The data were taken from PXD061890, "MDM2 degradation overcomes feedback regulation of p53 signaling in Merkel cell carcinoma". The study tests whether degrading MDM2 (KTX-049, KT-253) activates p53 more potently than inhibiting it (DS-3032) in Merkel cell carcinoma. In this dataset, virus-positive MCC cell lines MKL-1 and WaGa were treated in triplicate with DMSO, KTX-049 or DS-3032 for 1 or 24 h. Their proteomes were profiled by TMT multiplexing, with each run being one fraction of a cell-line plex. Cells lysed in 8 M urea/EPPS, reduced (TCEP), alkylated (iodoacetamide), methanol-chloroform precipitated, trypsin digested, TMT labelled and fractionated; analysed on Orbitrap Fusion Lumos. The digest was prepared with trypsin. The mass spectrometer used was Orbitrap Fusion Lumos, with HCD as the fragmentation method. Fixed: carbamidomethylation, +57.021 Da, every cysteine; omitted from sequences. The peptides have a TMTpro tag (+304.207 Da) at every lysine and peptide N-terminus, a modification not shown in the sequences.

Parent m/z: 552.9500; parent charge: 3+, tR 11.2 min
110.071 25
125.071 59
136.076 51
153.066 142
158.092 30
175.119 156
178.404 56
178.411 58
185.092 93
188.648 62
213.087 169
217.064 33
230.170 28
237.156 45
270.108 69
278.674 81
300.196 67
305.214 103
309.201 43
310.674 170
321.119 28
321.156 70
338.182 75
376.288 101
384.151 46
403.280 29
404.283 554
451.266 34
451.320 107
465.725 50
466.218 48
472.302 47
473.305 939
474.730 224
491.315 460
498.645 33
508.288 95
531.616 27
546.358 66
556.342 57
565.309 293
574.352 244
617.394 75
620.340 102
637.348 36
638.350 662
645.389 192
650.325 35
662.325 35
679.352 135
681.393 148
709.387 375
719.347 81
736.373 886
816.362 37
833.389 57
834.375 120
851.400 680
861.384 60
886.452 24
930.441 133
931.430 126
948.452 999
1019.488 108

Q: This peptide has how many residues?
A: A total of 13 residues.

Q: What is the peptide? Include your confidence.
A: {"VSM[Oxidation]APDGNGGLYR": 0.99}

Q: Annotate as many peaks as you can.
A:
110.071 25 unassigned
125.071 59 unassigned
136.076 51 imm Y
153.066 142 unassigned
158.092 30 y1-NH3
175.119 156 y1
178.404 56 unassigned
178.411 58 unassigned
185.092 93 int. PD-CO
188.648 62 unassigned
213.087 169 int. PD
217.064 33 unassigned
230.170 28 unassigned
237.156 45 unassigned
270.108 69 int. PDG
278.674 81 unassigned
300.196 67 unassigned
305.214 103 intact tag
309.201 43 unassigned
310.674 170 unassigned
321.119 28 unassigned
321.156 70 y2-NH3
338.182 75 y2
376.288 101 a1
384.151 46 int. PDGN
403.280 29 unassigned
404.283 554 b1
451.266 34 y3
451.320 107 unassigned
465.725 50 y9-H2O 2+
466.218 48 y9-NH3 2+
472.302 47 unassigned
473.305 939 b2-H2O
474.730 224 y9 2+
491.315 460 b2
498.645 33 unassigned
508.288 95 y4
531.616 27 prec-CH4SO 3+
546.358 66 unassigned
556.342 57 unassigned
565.309 293 y5
574.352 244 b3-CH4SO
617.394 75 unassigned
620.340 102 b3-H2O
637.348 36 unassigned
638.350 662 b3
645.389 192 b4-CH4SO
650.325 35 unassigned
662.325 35 y6-NH3
679.352 135 y6
681.393 148 a4
709.387 375 b4
719.347 81 y7-NH3
736.373 886 y7
816.362 37 unassigned
833.389 57 y8-H2O
834.375 120 y8-NH3
851.400 680 y8
861.384 60 unassigned
886.452 24 unassigned
930.441 133 y9-H2O
931.430 126 y9-NH3
948.452 999 y9
1019.488 108 y10

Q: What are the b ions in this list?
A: b1, b2, b3 and b4.

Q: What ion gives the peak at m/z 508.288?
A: The ion at m/z 508.288 is y4, corresponding to the last 4 residues (GLYR), charge 1+.

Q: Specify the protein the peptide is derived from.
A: UDP-N-acetylhexosamine pyrophosphorylase (UAP1, Q16222), residues 216 to 228.

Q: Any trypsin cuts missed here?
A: Zero missed sites.